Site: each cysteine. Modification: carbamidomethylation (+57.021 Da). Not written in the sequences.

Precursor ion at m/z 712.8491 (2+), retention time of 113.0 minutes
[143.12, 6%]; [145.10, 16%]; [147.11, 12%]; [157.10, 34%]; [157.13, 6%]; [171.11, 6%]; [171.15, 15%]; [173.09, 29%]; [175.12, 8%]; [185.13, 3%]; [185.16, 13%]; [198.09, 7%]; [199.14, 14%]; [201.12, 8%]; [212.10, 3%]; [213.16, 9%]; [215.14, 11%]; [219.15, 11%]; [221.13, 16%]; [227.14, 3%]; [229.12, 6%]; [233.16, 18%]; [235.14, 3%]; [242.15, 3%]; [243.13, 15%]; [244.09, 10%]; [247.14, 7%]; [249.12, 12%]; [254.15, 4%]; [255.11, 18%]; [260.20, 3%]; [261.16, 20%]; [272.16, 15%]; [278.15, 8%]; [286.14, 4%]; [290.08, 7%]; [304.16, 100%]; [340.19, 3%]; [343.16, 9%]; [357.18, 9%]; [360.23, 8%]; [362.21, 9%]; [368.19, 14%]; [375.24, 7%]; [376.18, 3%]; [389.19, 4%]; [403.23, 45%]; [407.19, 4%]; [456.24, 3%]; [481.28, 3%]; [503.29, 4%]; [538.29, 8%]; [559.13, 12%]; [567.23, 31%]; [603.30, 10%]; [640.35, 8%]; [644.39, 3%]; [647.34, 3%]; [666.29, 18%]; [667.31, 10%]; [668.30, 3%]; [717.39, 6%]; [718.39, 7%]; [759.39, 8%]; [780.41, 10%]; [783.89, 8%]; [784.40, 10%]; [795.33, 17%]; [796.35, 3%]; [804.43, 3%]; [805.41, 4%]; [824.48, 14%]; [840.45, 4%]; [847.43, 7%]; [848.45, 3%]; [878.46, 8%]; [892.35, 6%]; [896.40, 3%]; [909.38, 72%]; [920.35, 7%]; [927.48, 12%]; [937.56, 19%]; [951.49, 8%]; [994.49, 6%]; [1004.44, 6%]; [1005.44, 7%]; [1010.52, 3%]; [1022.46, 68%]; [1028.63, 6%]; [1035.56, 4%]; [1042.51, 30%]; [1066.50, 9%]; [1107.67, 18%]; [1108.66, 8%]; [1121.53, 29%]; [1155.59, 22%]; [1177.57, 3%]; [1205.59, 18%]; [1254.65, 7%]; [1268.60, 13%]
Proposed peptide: (+43.01)-LFVINEVCEMK, probability 99%
Mods: carbamylation on the N-terminus
Theoretical neutral mass: 1423.6840 Da
Precursor error: -0.2 ppm
Cleavages seen: 10 of 10
Protein match: Ribosome biogenesis protein BRX1 homolog (BRIX1, Q8TDN6)
Residues whose order the peaks leave open: none
Peak assignments:
y1 147.11
b1 157.10
int VI-CO 185.16
int EV-CO 201.12
int VI 213.16
int FV-CO 219.15
int EV 229.12
int NE 244.09
int FV 247.14
y2 278.15
int CE 290.08
b2 304.16
int NEV 343.16
int INE 357.18
int FVI 360.23
a3 375.24
y3-H2O 389.19
b3 403.23
y3 407.19
int VINE 456.24
y4 567.23
y5 666.29
b6 759.39
y6 795.33
y7-NH3 892.35
y7 909.38
y8-H2O 1004.44
y8-NH3 1005.44
y8 1022.46
y9 1121.53
y10 1268.60

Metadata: The sample comes from Homo sapiens. Urea lysis, TCEP/iodoacetamide, Lys-C then trypsin digestion, C18 desalting, hSAX fractionation pooled into 4 fractions; nanoLC C18 50 cm, 220 min gradient, Q Exactive Top10 HCD, label-free quantification. Sample conditions: strain: NB4; material: cells; medium: RPMI-1640; method: label-free nanoLC-MS/MS, Q Exactive, Top10 HCD. The proteins underwent trypsin digestion. For these spectra the fragmentation method was HCD.